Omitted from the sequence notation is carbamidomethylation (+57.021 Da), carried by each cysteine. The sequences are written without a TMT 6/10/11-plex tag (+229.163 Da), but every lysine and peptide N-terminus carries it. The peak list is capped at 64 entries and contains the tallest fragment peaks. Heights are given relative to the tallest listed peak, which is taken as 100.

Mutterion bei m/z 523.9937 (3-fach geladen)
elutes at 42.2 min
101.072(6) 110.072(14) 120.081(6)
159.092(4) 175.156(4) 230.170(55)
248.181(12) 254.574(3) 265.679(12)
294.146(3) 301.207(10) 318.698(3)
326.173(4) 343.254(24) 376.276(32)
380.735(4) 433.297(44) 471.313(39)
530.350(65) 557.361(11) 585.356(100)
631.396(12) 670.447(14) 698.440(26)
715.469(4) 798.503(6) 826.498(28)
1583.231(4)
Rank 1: LQNLQLTPGK
Confidence: secure, 99%
Mods: only the fixed ones
Molecular formula: C65[13C]8H126N16[15N]2O19
Calculated monoisotopic mass: 1568.9656 Da
Error: -4.0 ppm
Matched intensity: 86%
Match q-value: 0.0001
Protein: Sterol carrier protein 2 (scp2a, Q6P4V5)
Protein's organism: Danio rerio
Neutral mass: 1568.959 Da
Matched peaks:
  376.276 y1
  433.297 y2
  530.350 y3
  265.679 y3^2+
  631.396 y4
  343.254 b1
  471.313 b2
  585.356 b3
  698.440 b4
  826.498 b5
  557.361 a3
  670.447 a4
  798.503 a5
  101.072 immonium Q
  230.170 whole tag

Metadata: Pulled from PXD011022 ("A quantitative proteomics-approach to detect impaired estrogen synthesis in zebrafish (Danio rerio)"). Organism of origin: Danio rerio. Sample details: material: liver; time: 21 days exposure. Proteins were subjected to digestion with trypsin. The mass spectrometer used for acquisition was Q Exactive.